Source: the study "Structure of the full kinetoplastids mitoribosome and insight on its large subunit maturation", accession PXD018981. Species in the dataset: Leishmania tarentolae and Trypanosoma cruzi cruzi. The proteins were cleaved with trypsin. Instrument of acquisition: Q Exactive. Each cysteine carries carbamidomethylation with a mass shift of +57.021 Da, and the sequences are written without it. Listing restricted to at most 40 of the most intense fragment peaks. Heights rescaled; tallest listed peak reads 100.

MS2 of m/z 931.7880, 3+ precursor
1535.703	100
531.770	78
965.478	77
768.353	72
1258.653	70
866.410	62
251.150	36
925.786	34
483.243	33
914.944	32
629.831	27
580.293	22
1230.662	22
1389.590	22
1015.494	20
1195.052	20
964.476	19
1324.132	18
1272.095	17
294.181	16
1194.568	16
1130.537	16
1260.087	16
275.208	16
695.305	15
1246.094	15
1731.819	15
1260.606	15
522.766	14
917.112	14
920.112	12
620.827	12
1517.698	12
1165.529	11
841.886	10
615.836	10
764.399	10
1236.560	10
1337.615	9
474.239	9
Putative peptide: LHTAGRDDVPPVPTTATYDTEQMKK, carrying a sodium ion in place of a proton (+21.982 Da) at an undetermined site
Confidence: 0.90
Precursor neutral mass: 2792.342 Da
Fragment ions: 1535.703 is y13+ | 531.770 is b10++ | 965.478 is b9+ | 768.353 is y13++ | 1258.653 is b12+ | 866.410 is b8+ | 251.150 is b2+ | 925.786 is parent-H2O+++ | 483.243 is b9++ | 914.944 is y16++ | 629.831 is b12++ | 580.293 is b11++ | 1230.662 is a12+ | 1015.494 is b19++ | 964.476 is y17++ | 1324.132 is b24++ | 1272.095 is y23++ | 294.181 is internal-VPP | 1194.568 is b22++ | 1130.537 is b21++ | 1260.087 is b23++ | 275.208 is y2+ | 1731.819 is y15+ | 522.766 is b10-H2O++ | 620.827 is b12-H2O++ | 1517.698 is y13-H2O+ | 1165.529 is y9+ | 764.399 is y6+ | 1236.560 is y10+ | 1337.615 is y11+ | 474.239 is b9-H2O++